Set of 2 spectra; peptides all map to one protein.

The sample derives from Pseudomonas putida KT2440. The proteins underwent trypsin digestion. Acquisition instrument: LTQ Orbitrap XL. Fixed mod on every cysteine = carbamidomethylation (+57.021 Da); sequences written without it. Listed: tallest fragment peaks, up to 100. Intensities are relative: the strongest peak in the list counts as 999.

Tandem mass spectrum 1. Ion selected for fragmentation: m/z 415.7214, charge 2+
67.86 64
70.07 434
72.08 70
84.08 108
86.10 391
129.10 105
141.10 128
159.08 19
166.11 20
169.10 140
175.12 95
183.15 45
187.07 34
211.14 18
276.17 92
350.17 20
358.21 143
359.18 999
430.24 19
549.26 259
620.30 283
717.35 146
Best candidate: IPASGETR - high, 99%
Matched peaks:
175.12  y_1
276.17  y_2
549.26  y_5
620.30  y_6
717.35  y_7
359.18  y_7 2+
211.14  b_2
350.17  y_7-H2O 2+
183.15  a_2
141.10  int(PA-CO)
159.08  int(AS)
169.10  int(PA)
187.07  int(GE)
70.07  imm(P)
86.10  imm(L/I)

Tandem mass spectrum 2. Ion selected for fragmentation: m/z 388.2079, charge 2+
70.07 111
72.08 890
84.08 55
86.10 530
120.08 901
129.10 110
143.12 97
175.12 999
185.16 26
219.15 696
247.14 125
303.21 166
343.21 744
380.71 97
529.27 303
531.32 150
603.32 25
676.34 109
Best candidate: VFADPAR - fairly high, 95%
Matched peaks:
175.12  y_1
343.21  y_3
529.27  y_5
676.34  y_6
247.14  b_2
219.15  a_2
70.07  imm(P)
72.08  imm(V)
120.08  imm(F)

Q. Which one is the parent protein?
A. Glutathione synthetase (gshB, Q88D35).

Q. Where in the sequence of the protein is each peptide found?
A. VFADPAR (60-66), IPASGETR (227-234).

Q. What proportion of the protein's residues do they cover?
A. The covered part amounts to 15 of 317 residues (5%).